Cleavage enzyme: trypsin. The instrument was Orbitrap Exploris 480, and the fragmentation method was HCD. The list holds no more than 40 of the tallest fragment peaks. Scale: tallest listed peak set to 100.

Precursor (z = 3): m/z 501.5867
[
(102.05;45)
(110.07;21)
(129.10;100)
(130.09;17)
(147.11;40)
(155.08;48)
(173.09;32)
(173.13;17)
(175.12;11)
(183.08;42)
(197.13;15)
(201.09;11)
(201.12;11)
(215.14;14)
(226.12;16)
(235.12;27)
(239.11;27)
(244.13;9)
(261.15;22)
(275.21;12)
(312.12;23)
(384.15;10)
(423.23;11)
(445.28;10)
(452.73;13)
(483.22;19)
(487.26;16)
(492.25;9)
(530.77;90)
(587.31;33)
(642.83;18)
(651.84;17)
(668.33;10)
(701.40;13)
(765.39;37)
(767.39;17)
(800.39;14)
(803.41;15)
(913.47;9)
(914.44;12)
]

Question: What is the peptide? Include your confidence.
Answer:
#1 EAELSQERDIANK 0.99

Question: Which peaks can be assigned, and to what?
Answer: {"a1": 102.05, "y1-H2O": 129.10, "y1-NH3": 130.09, "y1": 147.11, "a2": 173.09, "internal-LS-CO": 173.13, "b2-H2O": 183.08, "b2": 201.09, "internal-LS": 201.12, "y2-NH3": 244.13, "y2": 261.15, "b3-H2O": 312.12, "y7++": 423.23, "y4": 445.28, "y8++": 487.26, "y9++": 530.77, "y10++": 587.31, "y11-H2O++": 642.83, "y11++": 651.84}